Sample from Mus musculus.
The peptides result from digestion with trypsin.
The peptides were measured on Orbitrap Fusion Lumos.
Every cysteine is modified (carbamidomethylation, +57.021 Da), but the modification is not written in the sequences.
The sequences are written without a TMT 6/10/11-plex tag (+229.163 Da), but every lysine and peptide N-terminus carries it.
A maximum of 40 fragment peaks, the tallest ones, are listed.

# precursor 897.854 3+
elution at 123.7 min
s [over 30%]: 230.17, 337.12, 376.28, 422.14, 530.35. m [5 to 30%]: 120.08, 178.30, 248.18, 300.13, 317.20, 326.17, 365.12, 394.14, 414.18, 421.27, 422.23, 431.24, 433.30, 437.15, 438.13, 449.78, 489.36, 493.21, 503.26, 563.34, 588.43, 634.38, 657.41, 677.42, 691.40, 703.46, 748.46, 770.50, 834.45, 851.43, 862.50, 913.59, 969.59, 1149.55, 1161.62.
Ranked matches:
1. SFVAGCTAGSVAAVAVTPLDVLK [0.90]
Chemical formula: C115[13C]8H205N27[15N]2O35S
Calculated monoisotopic mass: 2690.5083 Da
Backbone bonds with an ion: 10 of 22
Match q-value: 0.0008
Source protein: Mitochondrial glutamate carrier 2 (Slc25a18, Q9DB41)
Residues: 229-251
Measured neutral mass: 2690.540 Da
Cleavage: one end was not made by the enzyme
Order taken from the database: F2-V3, T7-T17, P18-L19
Labelled peaks: imm(F) at 120.08; cleaved tag at 230.17; b1+ at 317.20; int PLD at 326.17; y1+ at 376.28; y2+ at 489.36; b3+ at 563.34; y3+ at 588.43; b4+ at 634.38; b5+ at 691.40; y4+ at 703.46; b6+ at 851.43; y6+ at 913.59; b10-H2O+ at 1149.55